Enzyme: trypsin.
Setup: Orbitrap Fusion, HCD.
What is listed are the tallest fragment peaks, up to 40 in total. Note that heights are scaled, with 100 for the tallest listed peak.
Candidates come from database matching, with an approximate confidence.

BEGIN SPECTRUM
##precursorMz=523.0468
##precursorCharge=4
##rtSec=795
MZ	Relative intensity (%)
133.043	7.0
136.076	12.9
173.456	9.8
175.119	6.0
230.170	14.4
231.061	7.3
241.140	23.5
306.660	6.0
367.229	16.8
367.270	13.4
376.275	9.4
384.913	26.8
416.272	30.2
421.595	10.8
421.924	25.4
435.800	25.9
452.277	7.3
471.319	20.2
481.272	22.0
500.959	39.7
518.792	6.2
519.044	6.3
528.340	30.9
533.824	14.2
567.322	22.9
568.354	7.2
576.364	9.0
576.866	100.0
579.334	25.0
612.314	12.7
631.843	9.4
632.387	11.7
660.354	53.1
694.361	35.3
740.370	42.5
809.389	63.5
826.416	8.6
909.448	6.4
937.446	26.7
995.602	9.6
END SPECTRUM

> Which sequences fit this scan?
(+229.16)-SVYDDQPNAHK(+229.16)K(+229.16)
Confidence in the match: 0.99
Also possible: nothing close

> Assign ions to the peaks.
y1 (376.28), y2++ (367.27), y3++ (435.80), y4++ (471.32), y5++ (528.34), y6++ (576.87), y6+++ (384.91), b2 (416.27), b3 (579.33), b4 (694.36), b5 (809.39), b6 (937.45), y6-NH3++ (568.35), y7-NH3++ (632.39), a6 (909.45), prec-NH3++++ (518.79), int. DD (231.06), imm. Y (136.08), tag ion (230.17), prec-NH3++++ isotope (519.04)

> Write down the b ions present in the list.
b2, b3, b4, b5 and b6.

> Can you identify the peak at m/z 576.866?
The ion y6++ gives the peak at m/z 576.866; it corresponds to the last 6 residues (PNAHKK), charge 2+.

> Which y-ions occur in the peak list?
y1, y2, y3, y4, y5 and y6.